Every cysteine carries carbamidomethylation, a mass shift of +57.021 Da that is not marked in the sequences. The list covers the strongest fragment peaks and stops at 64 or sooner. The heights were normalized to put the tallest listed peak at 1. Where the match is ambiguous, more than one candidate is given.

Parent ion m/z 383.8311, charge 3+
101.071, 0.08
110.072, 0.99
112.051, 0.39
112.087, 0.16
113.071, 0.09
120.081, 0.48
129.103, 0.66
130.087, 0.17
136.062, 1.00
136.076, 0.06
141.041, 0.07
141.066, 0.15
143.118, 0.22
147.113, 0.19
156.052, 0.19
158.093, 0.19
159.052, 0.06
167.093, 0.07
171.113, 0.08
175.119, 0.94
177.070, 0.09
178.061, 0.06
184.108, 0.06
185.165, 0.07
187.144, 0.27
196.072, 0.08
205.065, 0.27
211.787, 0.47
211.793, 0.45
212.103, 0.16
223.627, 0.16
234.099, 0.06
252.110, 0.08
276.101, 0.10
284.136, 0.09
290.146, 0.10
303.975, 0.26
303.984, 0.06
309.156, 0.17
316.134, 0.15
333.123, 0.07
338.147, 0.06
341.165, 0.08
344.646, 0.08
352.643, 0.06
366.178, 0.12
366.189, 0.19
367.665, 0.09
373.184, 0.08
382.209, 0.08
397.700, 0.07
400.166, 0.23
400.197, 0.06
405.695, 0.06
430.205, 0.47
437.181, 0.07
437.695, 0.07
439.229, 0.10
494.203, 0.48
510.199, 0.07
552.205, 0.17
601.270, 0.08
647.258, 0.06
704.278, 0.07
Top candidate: M[Oxidation]GAGLGHGM[Dioxidation]DR, 90%
Chemical formula: C43H72N16O17S2 | Precursor error: +1.0 ppm | Protein: Heterogeneous nuclear ribonucleoprotein M (Hnrnpm, Q9D0E1) | Protein's organism: Mus musculus | Order not shown by the fragments: M1-G2, G8-M9
Annotated peaks:
- 110.072: immonium H
- 112.087: immonium R-NH3
- 141.066: b2-CH4SO
- 158.093: y1-NH3
- 175.119: y1
- 177.070: a2
- 205.065: b2
- 212.103: b3-CH4SO
- 252.110: GHG internal
- 276.101: b3
- 290.146: y2
- 333.123: b4
- 352.643: y6(2+)
- 382.209: b5-CH4SO
- 437.695: y8(2+)
- 439.229: b6-CH4SO
- 510.199: y4
- 647.258: y5
- 704.278: y6

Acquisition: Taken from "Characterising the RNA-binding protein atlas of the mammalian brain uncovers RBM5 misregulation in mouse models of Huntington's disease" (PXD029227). The material is from Mus musculus. Conditions of this sample: material: brain hemisphere dissociated cells; genotype: wild type (R6/2 littermate); treatment: UV cross-linked (254 nm); extract: oligo(dT) pull-down of RNA-bound peptides; method: Q Exactive HF, C18 nanoLC, DDA. Enzyme used for proteolysis: trypsin. The fragmentation method was HCD.